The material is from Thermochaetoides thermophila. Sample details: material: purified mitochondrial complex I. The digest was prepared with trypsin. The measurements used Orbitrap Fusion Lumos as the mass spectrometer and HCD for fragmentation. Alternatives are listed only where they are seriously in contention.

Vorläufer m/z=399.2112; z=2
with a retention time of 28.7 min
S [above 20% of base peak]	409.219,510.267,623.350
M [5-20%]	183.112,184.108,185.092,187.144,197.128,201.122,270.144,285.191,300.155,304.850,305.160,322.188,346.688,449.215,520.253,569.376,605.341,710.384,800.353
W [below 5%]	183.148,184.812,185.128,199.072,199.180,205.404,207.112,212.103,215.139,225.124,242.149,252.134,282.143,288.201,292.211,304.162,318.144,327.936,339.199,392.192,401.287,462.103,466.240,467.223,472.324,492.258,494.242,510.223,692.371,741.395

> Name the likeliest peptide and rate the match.
SSLTSFR
P(correct): 99%

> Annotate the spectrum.
322.188 (y2), 409.219 (y3), 510.267 (y4), 623.350 (y5), 710.384 (y6), 305.160 (y2-17), 392.192 (y3-17), 492.258 (y4-18), 605.341 (y5-18), 692.371 (y6-18), 346.688 (y6-18^2), 270.144 (b3-18), 183.112 (internal-SL-18), 187.144 (internal-LT-28), 197.128 (internal-LT-18), 201.122 (internal-SL), 215.139 (internal-LT)

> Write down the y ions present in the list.
y2, y3, y4, y5 and y6.

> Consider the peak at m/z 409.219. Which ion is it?
The signal at m/z 409.219 is annotated y3: the last 3 residues (SFR), charge 1+.

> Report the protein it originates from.
DMAP1-binding domain-containing protein (CTHT_0022200, G0S415, Chaetomium thermophilum), residues 1616 to 1622.